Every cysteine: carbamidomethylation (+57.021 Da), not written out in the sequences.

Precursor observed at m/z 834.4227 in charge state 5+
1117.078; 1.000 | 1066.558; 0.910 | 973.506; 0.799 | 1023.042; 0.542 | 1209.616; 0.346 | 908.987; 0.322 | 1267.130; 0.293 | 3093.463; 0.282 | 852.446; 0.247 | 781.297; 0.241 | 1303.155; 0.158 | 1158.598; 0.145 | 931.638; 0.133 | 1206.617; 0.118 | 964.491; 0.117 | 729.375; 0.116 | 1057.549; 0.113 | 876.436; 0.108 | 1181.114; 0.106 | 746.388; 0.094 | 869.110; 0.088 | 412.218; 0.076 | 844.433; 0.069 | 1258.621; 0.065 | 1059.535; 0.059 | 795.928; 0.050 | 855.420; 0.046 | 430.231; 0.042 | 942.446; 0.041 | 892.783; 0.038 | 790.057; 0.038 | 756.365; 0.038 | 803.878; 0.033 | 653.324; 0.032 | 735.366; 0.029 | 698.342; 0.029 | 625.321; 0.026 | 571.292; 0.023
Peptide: NTTLPTSKSEVFSTAADGQTSVEINVLQGEREFVRDNK (probable)
Molecular formula: C177H287N51O65
Calculated mass: 4167.0720 Da
Precursor mass error: +1.2 ppm
Bonds covered: 13 of 37
Order taken from the database: N1-L4, P5-E10, F12-A16, N25-Q28, G29-K38
Assigned peaks: y19++ at 1117.078; y18++ at 1066.558; y16++ at 973.506; y17++ at 1023.042; y21++ at 1209.616; y15++ at 908.987; y22++ at 1267.130; y14++ at 852.446; b11 at 1158.598; y16-H2O++ at 964.491; y18-H2O++ at 1057.549; y20++ at 1181.114; b4-H2O at 412.218; y22-NH3++ at 1258.621; b10 at 1059.535; b4 at 430.231; b7-NH3 at 698.342; y10++ at 625.321; b11-NH3++ at 571.292

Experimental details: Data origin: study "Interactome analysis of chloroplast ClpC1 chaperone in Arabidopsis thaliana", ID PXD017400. The sample is from Arabidopsis thaliana. Experimental condition: material: rosette leaf, StrepTactin affinity eluate. The digestion used trypsin. Measurements were performed with Q Exactive as the instrument.